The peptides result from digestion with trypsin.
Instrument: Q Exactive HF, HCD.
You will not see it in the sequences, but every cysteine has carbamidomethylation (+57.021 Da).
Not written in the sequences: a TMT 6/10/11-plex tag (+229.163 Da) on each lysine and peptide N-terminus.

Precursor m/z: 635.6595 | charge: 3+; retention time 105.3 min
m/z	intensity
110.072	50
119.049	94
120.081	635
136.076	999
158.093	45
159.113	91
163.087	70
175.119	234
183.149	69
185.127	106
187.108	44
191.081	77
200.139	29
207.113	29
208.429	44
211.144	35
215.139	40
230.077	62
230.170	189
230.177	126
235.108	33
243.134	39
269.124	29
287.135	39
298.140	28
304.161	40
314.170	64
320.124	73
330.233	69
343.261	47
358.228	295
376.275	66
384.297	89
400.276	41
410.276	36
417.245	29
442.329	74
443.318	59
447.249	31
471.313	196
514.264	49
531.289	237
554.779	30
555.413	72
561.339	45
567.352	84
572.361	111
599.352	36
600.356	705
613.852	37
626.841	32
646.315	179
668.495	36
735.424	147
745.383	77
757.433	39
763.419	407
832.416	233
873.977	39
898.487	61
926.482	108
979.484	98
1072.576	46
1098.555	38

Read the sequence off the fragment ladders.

Precursor at m/z 635.6595 and 3+, hence neutral mass 1903.957 Da.

y series, reading in from the C-terminus, initial value water plus a proton (19.018):
y1 175.119: +156.101 = R
y2 304.161: +129.042 = E
y3 417.245: +113.084 = L/I
y4 531.289: +114.044 = N
y5 646.315: +115.026 = D
y6 745.383: +99.068 = V
y7 832.416: +87.033 = S
y8 979.484: +147.068 = F
From the last y ion up to MH+: 925.48 = a stretch of undetermined residues

Here is the b series, read from the N-terminus and starting from a proton (1.007):
b1 358.228: +357.221 = Q with the terminal +229.16
b2 471.313: +113.085 = L/I
b3 600.356: +129.043 = E
b4 763.419: +163.063 = Y
b5 926.482: +163.063 = Y

Match: QIEYYFSVDNLER, calculated mass 1903.952 Da. The steps do not tell L from I, so the letters chosen there are not shown by the ladders.

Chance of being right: 0.99
Peaks accounted for:
- 120.081: imm. F
- 136.076: imm. Y
- 158.093: y1-NH3
- 159.113: int(SV-CO)
- 175.119: y1
- 187.108: int(SV)
- 207.113: int(FS-CO)
- 215.139: int(IE-CO)
- 230.077: int(DN)
- 230.170: tag ion
- 235.108: int(FS)
- 243.134: int(IE)
- 287.135: y2-NH3
- 304.161: y2
- 330.233: a1
- 358.228: b1
- 417.245: y3
- 443.318: a2
- 471.313: b2
- 514.264: y4-NH3
- 531.289: y4
- 572.361: a3
- 600.356: b3
- 646.315: y5
- 735.424: a4
- 745.383: y6
- 763.419: b4
- 832.416: y7
- 898.487: a5
- 926.482: b5
- 979.484: y8